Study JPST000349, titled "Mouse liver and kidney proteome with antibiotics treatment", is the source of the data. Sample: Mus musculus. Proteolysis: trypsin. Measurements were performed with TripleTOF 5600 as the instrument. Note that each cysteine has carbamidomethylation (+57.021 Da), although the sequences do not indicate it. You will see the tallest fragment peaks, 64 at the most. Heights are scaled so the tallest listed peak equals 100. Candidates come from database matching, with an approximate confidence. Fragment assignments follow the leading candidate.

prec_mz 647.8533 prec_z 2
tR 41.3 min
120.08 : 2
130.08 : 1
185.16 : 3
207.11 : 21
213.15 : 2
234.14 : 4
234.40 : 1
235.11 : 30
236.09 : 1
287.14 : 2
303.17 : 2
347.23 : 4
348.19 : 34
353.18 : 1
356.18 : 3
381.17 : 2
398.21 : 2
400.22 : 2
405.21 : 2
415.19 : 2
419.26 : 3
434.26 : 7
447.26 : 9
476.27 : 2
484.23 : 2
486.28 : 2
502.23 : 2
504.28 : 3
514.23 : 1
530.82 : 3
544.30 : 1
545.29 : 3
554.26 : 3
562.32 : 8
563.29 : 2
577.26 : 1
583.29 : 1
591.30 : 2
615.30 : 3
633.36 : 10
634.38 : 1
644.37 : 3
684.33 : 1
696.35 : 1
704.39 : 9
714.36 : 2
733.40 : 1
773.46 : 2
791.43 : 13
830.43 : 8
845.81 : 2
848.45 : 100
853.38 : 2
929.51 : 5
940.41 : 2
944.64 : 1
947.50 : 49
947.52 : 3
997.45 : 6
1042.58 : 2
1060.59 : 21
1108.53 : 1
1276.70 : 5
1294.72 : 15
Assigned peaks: 207.11 is a2 | 234.14 is y2 | 235.11 is b2 | 287.14 is int(AQS) | 347.23 is y3 | 348.19 is b3 | 400.22 is int(AQSL) | 419.26 is a4 | 434.26 is y4 | 447.26 is b4 | 486.28 is b5-H2O | 504.28 is b5 | 544.30 is y5-H2O | 545.29 is y5-NH3 | 562.32 is y5 | 633.36 is y6 | 704.39 is y7 | 733.40 is b8 | 791.43 is y8 | 830.43 is y9-H2O | 848.45 is y9 | 929.51 is y10-H2O | 947.52 is y10 | 1042.58 is y11-H2O | 1060.59 is y11
Best candidate: SFLVGSAAQSLSK (secure, 99%)
Mods: none | Chemical formula: C57H95N15O19 | Theoretical neutral mass: 1293.6929 Da | Mass error: -0.6 ppm | Matched intensity: 69% | Cleavages seen: 10 of 12 | Observed mass: 1293.692 Da